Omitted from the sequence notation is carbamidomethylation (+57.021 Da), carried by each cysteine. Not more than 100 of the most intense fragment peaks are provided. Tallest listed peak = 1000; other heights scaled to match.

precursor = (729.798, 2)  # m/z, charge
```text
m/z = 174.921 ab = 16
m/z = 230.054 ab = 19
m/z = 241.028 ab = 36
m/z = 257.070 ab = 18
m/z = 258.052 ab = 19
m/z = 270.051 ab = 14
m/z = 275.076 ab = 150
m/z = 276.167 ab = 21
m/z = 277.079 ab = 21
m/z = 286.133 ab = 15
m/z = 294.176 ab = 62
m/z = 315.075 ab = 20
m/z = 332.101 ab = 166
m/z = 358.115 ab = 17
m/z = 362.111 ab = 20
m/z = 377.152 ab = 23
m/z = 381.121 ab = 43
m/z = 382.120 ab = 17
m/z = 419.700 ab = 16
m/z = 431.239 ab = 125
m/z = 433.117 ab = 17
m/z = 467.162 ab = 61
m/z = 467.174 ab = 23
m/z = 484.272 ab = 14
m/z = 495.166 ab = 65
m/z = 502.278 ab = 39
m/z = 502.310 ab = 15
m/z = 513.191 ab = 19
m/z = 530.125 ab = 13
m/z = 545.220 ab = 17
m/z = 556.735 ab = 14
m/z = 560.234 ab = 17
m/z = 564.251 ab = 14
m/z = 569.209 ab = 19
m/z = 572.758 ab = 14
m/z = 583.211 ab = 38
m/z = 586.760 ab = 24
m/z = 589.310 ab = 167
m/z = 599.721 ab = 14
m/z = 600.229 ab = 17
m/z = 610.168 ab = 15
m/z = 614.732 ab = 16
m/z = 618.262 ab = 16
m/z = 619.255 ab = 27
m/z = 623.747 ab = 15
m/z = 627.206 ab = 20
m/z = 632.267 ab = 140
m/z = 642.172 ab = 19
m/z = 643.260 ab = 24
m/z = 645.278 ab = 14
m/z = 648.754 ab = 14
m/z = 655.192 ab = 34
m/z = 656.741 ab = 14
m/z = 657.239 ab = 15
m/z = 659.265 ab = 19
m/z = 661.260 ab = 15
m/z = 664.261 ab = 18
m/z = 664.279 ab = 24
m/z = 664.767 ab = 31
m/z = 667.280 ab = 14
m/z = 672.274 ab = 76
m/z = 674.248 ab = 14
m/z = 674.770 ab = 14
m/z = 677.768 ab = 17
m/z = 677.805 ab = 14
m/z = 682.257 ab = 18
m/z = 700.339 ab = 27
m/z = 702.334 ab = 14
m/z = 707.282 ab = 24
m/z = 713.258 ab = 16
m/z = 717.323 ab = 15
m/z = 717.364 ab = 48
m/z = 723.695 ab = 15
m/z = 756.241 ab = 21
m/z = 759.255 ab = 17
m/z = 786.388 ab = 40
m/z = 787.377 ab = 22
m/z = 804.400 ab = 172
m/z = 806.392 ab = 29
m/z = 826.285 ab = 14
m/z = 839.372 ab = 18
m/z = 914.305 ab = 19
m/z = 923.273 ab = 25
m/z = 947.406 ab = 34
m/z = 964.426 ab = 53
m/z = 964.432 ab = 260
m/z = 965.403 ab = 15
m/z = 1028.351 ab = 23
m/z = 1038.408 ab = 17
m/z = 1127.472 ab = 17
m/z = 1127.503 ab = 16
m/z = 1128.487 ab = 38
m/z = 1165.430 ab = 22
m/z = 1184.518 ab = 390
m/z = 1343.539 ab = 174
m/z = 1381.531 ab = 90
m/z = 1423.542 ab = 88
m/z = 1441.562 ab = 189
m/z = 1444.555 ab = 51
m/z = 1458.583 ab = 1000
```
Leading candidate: NCGYCSQSAHFK (very high, 99%)
Mods: only the fixed ones; Monoisotopic mass: 1457.5816 Da; Share of listed intensity explained: 61%; Backbone bonds with an ion: 10 of 11; Species: Caulobacter vibrioides; Measured neutral mass: 1457.581 Da; Specificity: one end was not made by the enzyme
Annotation: 294.176 -> y(2), 431.239 -> y(3), 502.278 -> y(4), 589.310 -> y(5), 717.364 -> y(6), 804.400 -> y(7), 964.432 -> y(8), 1127.503 -> y(9), 564.251 -> y(9)^2+, 1184.518 -> y(10), 275.076 -> b(2), 332.101 -> b(3), 495.166 -> b(4), 655.192 -> b(5), 1028.351 -> b(9), 1165.430 -> b(10), 583.211 -> b(10)^2+, 656.741 -> b(11)^2+, 700.339 -> y(6)-17, 786.388 -> y(7)-18, 787.377 -> y(7)-17, 947.406 -> y(8)-17, 664.261 -> y(11)-17^2+, 257.070 -> b(2)-18, 258.052 -> b(2)-17, 315.075 -> b(3)-17, 467.174 -> a(4), 627.206 -> a(5), 1458.583 -> precursor, 381.121 -> internal CGY, 657.239 -> b(11)^2+ isotope

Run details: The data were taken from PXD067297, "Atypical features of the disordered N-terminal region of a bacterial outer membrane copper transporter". The sample is from Caulobacter vibrioides NA1000. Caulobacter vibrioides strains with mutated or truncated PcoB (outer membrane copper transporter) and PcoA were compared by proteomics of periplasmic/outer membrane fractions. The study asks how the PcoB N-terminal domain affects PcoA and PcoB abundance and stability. The sample: strain: NA1000; medium: PYE. Proteins were subjected to digestion with trypsin. Spectra from timsTOF Pro.